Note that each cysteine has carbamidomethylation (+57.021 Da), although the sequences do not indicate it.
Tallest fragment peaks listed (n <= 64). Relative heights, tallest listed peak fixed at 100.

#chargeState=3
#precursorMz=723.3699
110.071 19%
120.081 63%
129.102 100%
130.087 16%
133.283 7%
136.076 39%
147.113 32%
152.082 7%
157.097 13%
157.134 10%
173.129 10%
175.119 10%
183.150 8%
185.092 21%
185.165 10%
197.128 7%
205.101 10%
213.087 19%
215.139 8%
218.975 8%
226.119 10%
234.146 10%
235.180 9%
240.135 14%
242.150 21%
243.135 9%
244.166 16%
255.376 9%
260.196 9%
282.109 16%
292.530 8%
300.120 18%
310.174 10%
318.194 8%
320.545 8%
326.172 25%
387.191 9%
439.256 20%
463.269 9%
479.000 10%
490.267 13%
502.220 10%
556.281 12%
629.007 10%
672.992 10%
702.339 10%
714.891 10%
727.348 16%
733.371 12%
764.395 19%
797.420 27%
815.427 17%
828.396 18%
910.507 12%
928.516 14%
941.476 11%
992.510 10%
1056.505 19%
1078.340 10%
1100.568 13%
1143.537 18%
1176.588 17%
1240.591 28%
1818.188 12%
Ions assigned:
120.081,immonium F
129.102,y1-H2O
130.087,y1-NH3
136.076,immonium Y
147.113,y1
242.150,b2
282.109,internal PSD-H2O
300.120,internal PSD
310.174,y2
326.172,internal PDL
387.191,internal DLTG
439.256,internal PDLL
490.267,b4
556.281,y4
702.339,b6
727.348,y6
764.395,y7-CH4SO
797.420,b7-H2O
815.427,b7
828.396,y7
910.507,b8-H2O
928.516,b8
941.476,y8
992.510,y9-CH4SO
1056.505,y9
1143.537,y10
1176.588,y11-CH4SO
1240.591,y11
Call: IQFTPDLLPSDLTGNM(+15.99)VYK (99%)
Chemical formula: C98H154N22O31S | Theoretical neutral mass: 2167.0871 Da | Precursor mass error: +0.4 ppm | Explained intensity: 62% | Backbone bonds with an ion: 13 of 18

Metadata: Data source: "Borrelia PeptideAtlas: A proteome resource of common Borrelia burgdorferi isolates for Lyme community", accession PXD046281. Source species: Borreliella burgdorferi. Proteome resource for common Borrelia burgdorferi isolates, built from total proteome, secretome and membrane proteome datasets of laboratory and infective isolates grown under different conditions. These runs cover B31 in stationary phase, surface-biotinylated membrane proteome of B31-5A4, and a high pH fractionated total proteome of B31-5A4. Recorded for this sample: run type: fraction series; strain: B31-5A4; extract: total proteome, high pH reversed-phase fractionation; fraction: fraction 8.